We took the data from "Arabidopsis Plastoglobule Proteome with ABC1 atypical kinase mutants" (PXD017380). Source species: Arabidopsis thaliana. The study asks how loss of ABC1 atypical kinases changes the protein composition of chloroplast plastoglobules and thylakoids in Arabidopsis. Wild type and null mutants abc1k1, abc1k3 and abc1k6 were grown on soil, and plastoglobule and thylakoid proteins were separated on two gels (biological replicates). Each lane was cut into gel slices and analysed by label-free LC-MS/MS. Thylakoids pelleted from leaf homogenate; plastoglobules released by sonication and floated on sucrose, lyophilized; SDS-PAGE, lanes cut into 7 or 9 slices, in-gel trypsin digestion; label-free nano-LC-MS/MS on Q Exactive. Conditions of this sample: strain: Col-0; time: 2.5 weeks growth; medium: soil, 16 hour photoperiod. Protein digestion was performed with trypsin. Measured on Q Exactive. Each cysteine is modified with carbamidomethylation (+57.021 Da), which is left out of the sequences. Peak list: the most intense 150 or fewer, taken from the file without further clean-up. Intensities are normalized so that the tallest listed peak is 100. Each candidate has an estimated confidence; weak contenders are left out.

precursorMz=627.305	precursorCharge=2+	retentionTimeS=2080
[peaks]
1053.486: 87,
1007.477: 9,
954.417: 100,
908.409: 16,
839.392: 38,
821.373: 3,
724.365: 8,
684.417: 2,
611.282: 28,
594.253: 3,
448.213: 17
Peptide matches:
1) SLVDS(+27.99)LYGTDR (high, 90%)
PTMs: formylation on S5 | Bonds covered: 6 of 10 | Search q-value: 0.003 | Observed mass: 1252.595 Da | Order taken from the database: S1-L2, G8-R11
Explained peaks: 448.213 y(4), 611.282 y(5), 724.365 y(6), 839.392 y(7), 954.417 y(8), 1053.486 y(9), 594.253 y(5)-NH3, 821.373 y(7)-H2O